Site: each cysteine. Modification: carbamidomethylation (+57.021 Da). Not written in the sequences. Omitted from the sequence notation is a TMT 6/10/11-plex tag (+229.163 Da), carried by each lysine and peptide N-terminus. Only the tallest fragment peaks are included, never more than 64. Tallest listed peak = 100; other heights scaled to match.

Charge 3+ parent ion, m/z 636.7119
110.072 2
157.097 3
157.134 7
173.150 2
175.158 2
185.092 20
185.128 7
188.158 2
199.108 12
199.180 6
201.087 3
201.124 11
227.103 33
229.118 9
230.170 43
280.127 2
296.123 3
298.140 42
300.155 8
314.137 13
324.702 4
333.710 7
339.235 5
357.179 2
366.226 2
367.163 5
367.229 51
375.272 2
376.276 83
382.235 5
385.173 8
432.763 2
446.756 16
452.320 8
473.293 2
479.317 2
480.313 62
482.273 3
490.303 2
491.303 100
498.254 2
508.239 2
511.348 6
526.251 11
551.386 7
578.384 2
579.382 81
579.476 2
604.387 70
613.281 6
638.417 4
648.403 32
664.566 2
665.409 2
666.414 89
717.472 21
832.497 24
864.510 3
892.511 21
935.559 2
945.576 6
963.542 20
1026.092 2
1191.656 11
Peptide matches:
- HLVSPEALDLLDK (99%)
Precursor mass error: +0.3 ppm; From protein: Casein kinase II subunit alpha' (CSNK2A2, P19784); Protein positions: 292-304; Precursor neutral mass: 1907.114 Da; Order taken from the database: none
Peak labels:
110.072 2 Imm-H
157.097 3 int SP-CO
157.134 7 int AL-CO
173.150 2 unknown
175.158 2 unknown
185.092 20 int SP
185.128 7 int AL
188.158 2 unknown
199.108 12 int PE-CO
199.180 6 unknown
201.087 3 int EA
201.124 11 int LD-CO
227.103 33 int PE
229.118 9 int LD
230.170 43 whole tag
280.127 2 int PEA-H2O
296.123 3 int SPE-H2O
298.140 42 int PEA
300.155 8 int ALD
314.137 13 int SPE
324.702 4 b4-H2O²⁺
333.710 7 b4²⁺
339.235 5 a1
357.179 2 unknown
366.226 2 unknown
367.163 5 unknown
367.229 51 b1
375.272 2 unknown
376.276 83 y1
382.235 5 b5²⁺
385.173 8 int SPEA
432.763 2 unknown
446.756 16 b6²⁺
452.320 8 a2
473.293 2 y6²⁺
479.317 2 unknown
480.313 62 b2
482.273 3 b7²⁺
490.303 2 unknown
491.303 100 y2
498.254 2 unknown
508.239 2 unknown
511.348 6 unknown
526.251 11 int PEALD
551.386 7 a3
578.384 2 unknown
579.382 81 b3
579.476 2 unknown
604.387 70 y3
613.281 6 unknown
638.417 4 a4
648.403 32 b4-H2O
664.566 2 unknown
665.409 2 unknown
666.414 89 b4
717.472 21 y4
832.497 24 y5
864.510 3 a6
892.511 21 b6
935.559 2 unknown
945.576 6 y6
963.542 20 b7
1026.092 2 unknown
1191.656 11 b9

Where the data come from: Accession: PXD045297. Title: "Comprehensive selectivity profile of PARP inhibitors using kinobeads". Sample: Homo sapiens. Experimental condition: material: lysate mix of HEK293, K-562, HepG2 cells and placenta; method: kinobeads pull-down, TMT labelled. Protease: trypsin.